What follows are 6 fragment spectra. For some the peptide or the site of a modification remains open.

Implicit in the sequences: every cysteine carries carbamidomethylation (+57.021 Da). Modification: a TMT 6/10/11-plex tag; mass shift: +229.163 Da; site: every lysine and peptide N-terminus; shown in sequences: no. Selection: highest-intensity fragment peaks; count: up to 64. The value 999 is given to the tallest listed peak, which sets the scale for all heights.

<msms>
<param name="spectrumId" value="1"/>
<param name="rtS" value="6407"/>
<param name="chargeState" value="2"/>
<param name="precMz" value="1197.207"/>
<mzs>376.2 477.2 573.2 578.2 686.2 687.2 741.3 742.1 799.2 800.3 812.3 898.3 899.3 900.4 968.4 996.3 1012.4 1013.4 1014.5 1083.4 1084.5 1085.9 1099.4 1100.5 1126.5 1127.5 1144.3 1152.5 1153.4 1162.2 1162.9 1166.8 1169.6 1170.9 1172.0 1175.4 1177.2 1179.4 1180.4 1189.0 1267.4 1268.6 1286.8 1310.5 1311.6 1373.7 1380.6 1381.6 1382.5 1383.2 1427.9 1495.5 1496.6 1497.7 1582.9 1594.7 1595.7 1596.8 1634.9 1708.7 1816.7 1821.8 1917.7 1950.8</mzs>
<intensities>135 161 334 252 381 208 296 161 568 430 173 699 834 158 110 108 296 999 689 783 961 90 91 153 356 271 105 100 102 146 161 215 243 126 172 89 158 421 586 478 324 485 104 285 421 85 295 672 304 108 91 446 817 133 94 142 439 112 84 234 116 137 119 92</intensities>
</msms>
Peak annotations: y7 (1013.4), y6 (899.3), b8 (1083.4), b6 (898.3), y7 iso1 (1014.5), y11 (1381.6), y9-NH3 (1180.4), b5 (799.2), precursor-NH3++ (1189.0), y12 (1495.5), b4 (686.2), y8 (1126.5), b3 (573.2), b10 (1267.4), y11 iso1 (1382.5), b7 (1012.4), y4 (741.3), b11 (1380.6), y10 (1310.5), y8 iso1 (1127.5), y3 (578.2), b4 iso1 (687.2), y5 (812.3), y2 (477.2), y4 iso1 (742.1), y6 iso1 (900.4), y13 (1594.7), y1 (376.2), y7-NH3 (996.3)
Match: TLELLVNAIAINSAYTTK
Certainty: 0.99
Modified residues: only the fixed ones | Theoretical neutral mass: 2392.3983 Da | Protein: Plasma membrane calcium-transporting ATPase 2 (Atp2b2, Q9R0K7) | Location: 489-506 | Order not shown by the fragments: T1-E3, I9-A10

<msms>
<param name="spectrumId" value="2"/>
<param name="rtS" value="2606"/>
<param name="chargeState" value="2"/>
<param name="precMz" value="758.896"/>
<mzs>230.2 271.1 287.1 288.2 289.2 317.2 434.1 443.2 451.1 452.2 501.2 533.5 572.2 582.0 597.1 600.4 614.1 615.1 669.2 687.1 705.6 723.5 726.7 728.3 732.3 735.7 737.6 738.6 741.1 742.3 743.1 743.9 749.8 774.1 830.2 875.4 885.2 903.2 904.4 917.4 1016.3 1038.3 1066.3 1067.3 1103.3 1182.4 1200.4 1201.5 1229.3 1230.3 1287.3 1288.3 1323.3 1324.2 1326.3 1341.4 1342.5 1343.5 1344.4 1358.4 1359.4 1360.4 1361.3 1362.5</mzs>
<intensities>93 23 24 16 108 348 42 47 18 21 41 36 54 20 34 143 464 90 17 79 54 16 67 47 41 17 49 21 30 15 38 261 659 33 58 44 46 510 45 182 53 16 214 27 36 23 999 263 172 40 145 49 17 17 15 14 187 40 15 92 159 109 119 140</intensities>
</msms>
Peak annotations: y10 (1200.4), precursor-H2O++ (749.8), b7 (903.2), y4 (614.1), b1 (317.2), y10 iso1 (1201.5), b8 (1066.3), b10 (1342.5), y7 (917.4), b9 (1229.3), b4 or y10++ (600.4), a1 (289.2), y4 iso1 (615.1), b5 (687.1), y6 (830.2), a4 (572.2), y8 (1016.3), b7-H2O (885.2), a7 (875.4), y3-NH3 (434.1), b3 (501.2), b10 iso1 (1343.5), b9 iso1 (1230.3), y5 (743.1), y9 (1103.3), y4-NH3 (597.1), b6 (774.1), b8 iso1 (1067.3), y10-H2O (1182.4), y2-NH3 (271.1), b4-H2O (582.0), y3 (451.1), b5-H2O (669.2)
Match: SPSVSSEYYIR
Certainty: 0.99
Modified residues: only the fixed ones | Theoretical neutral mass: 1515.7772 Da | Protein: Serine/threonine-protein kinase LMTK3 (Lmtk3, Q5XJV6) | Location: 531-541 | Order not shown by the fragments: none

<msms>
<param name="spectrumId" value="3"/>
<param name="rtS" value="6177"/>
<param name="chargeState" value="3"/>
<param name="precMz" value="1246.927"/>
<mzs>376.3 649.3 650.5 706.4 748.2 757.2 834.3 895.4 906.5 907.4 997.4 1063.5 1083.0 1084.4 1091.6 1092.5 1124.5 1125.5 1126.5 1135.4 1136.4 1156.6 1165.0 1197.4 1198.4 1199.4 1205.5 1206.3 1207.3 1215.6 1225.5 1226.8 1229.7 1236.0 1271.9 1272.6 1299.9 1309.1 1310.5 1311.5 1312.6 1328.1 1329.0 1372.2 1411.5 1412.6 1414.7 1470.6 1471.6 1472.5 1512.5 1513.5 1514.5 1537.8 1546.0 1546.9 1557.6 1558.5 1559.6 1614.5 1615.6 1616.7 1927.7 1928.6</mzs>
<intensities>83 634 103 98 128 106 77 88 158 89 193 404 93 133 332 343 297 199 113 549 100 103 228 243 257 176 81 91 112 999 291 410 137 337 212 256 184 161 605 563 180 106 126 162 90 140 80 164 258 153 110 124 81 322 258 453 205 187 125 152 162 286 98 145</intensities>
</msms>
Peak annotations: y4 (649.3), b10 (1310.5), b10 iso1 (1311.5), y20++ (1135.4), y19++ (1091.6), y9 (1124.5), y10 (1225.5), b27++ (1546.0), b9 (1197.4), y22++ (1271.9), b12 (1557.6), y9 iso1 (1125.5), b7 (997.4), b12 iso1 (1558.5), b11 (1470.6), b13 iso1 (1615.6), y15++ (906.5), b13 (1614.5), b16 iso1 (1928.6), b8 (1084.4), y5 (748.2), y12 iso1 (1513.5), y12 (1512.5), y23++ (1328.1), y4 iso1 (650.5), b16 (1927.7), y11++ (706.4), y11 (1411.5), y6 (895.4), y1 (376.3), b6 (834.3)
Match: VFDAGDYSLLCSGPSENGQTWTGGDFVSADK
Certainty: 0.99
Modified residues: only the fixed ones | Theoretical neutral mass: 3737.7561 Da | Protein: WD repeat-containing protein 7 (Wdr7, Q920I9) | Location: 240-270 | Order not shown by the fragments: V1-D6, P14-E16, N17-Q19, G23-D25, S28-D30

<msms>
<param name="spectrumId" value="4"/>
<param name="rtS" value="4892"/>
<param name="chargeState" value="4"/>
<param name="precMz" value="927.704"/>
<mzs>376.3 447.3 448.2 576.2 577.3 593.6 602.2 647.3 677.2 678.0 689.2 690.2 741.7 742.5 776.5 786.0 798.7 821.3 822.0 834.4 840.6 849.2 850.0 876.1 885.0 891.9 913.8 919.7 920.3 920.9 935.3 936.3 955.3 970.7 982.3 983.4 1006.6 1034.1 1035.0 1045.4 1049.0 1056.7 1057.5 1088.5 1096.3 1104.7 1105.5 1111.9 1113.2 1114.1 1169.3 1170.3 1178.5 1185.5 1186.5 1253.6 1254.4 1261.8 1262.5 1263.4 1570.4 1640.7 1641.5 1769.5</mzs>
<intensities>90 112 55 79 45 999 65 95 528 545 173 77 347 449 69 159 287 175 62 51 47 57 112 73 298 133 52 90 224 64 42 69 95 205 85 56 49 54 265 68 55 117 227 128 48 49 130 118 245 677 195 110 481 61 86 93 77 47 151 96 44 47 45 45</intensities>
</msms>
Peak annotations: y9++ (593.6), y11++ (677.2), b23++ (1178.5), y12++ (741.7), b17++ (885.0), y13++ (798.7), y19++ (1035.0), b22++ (1113.2), y16++ (920.3), y17++ (970.7), b5 (689.2), b25++ (1262.5), y15++ (891.9), y21++ (1105.5), y8 (1088.5), b21++ (1056.7), y2 (447.3), y4 (647.3), y1 (376.3), b8 (982.3), y3 (576.2), b5 iso1 (690.2), y5 (776.5), b4 (602.2), y9 (1185.5), b8 iso1 (983.4), b15 (1640.7), b15 iso1 (1641.5), b18++ (935.3)
Match: GEGESPPVNGTDEAAGATGDAIEPAPPSQEAEAK
Certainty: 0.99
Modified residues: only the fixed ones | Theoretical neutral mass: 3706.7852 Da | Protein: MARCKS-related protein (Marcksl1, P28667) | Location: 44-77 | Order not shown by the fragments: G1-E4, P6-V8, N9-E13, G16-A17, D20-A21, P24-A25, P27-Q29

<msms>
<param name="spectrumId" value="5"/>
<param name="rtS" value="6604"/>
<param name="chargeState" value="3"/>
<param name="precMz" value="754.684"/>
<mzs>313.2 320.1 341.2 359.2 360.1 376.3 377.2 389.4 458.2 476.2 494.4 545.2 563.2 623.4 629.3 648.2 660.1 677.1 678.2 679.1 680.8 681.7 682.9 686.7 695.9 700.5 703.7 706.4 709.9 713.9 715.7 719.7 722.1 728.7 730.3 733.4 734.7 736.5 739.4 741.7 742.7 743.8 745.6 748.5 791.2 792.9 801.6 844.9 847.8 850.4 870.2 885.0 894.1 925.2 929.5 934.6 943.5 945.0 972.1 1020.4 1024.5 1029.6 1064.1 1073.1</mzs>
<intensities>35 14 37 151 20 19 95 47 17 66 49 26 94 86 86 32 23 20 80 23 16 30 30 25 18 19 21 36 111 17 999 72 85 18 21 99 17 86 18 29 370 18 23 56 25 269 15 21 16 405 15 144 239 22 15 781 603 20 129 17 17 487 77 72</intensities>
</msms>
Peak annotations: b14-H2O++ (934.6), b14++ (943.5), b16++ (1029.6), b12++ (850.4), b11++ (792.9), b13++ or y16-H2O++ (894.1), y4-H2O (359.2), b13-H2O++ (885.0), b15++ (972.1), y4 (377.2), y6 (563.2), b10++ (736.5), precursor-H3PO4+++ (722.1), y7 (678.2), b17++ (1073.1), y5 (476.2), b6++ (494.4), b4++ (389.4), y6-H2O (545.2), y8 (791.2), y7 iso1 (679.1), b13-H3PO4++ (844.9), y4-H2O iso1 (360.1)
Match: DLYRPLSS[Phospho]DDLDSVGDSV
Certainty: 0.50
Close rivals: DLYRPLS[Phospho]SDDLDSVGDSV, 0.40
Positional isomers that this scan does not fully resolve.
Protein: Isoform 2 of Serine/threonine-protein kinase DCLK1 (Dclk1, Q9JLM8-2) | Location: 346-363

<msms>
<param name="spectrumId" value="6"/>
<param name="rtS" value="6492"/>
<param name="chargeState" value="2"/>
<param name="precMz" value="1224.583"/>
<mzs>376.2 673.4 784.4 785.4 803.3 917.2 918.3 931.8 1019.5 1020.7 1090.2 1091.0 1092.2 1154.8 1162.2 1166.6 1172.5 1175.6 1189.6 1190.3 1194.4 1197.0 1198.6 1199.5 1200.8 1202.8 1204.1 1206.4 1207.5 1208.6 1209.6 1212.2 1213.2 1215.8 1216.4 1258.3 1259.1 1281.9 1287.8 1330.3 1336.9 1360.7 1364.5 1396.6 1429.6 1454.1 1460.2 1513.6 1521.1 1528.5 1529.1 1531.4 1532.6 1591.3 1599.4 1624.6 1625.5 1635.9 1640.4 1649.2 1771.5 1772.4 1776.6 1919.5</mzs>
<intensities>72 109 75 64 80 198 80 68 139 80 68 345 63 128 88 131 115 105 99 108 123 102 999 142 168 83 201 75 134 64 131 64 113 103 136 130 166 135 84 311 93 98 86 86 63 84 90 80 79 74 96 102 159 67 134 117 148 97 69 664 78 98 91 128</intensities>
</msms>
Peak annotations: b9 (1091.0), b7 (917.2), b14 (1624.6), y9 (1213.2), y13 (1531.4), b15 iso1 (1772.4), b12 (1364.5), b7 iso1 (918.3), y13-H2O (1513.6), b15 (1771.5), b9 iso1 (1092.2)
Match: AGTVDEDSSGSEFLFFNFLH
Certainty: 0.90
Modified residues: only the fixed ones | Theoretical neutral mass: 2447.1484 Da | Protein: Cadherin EGF LAG seven-pass G-type receptor 2 (Celsr2, Q9R0M0) | Location: 2900-2919 | Order not shown by the fragments: A1-D7, G10-S11, F13-L14, F16-H20

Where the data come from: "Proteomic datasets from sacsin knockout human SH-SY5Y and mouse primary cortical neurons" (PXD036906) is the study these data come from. The sample originates from Mus musculus. Digestion enzyme: trypsin. Precursor fragmentation: CID. MS2 resolution: low (0.5 m/z tolerance).